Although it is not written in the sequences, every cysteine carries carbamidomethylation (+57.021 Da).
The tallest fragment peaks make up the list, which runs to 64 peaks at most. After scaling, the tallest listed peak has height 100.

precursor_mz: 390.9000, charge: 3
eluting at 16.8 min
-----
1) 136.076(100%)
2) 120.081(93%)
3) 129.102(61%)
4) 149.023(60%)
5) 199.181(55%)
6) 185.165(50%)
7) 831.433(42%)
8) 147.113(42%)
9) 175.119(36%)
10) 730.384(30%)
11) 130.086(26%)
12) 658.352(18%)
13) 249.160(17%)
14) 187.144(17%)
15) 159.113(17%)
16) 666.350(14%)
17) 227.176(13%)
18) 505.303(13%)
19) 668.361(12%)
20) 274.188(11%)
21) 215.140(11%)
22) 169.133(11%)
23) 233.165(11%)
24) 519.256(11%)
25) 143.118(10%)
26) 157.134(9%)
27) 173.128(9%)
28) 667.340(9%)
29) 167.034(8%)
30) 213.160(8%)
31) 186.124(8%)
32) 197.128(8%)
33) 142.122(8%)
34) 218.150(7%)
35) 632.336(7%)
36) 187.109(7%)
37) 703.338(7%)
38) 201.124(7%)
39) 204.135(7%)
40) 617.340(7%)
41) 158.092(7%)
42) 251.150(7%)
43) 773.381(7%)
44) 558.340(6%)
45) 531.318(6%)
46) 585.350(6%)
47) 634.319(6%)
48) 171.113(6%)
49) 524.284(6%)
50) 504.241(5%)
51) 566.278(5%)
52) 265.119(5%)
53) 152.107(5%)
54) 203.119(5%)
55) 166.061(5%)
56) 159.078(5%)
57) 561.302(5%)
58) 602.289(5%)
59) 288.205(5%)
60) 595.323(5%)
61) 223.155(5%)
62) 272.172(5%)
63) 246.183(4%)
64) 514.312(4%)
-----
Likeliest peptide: IILTGDRPTGK (99%)
Elemental formula: C51H91N15O16 | Intensity explained: 29% | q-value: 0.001 | Observed mass: 1169.678 Da
Peak identities:
129.102,y1-H2O
130.086,y1-NH3
147.113,y1
186.124,y2-H2O
187.109,y2-NH3
199.181,a2
204.135,y2
227.176,b2
558.340,y5
730.384,y7
831.433,y8

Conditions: Digestion of the proteins employed trypsin. Run on Q Exactive HF, fragmented with HCD.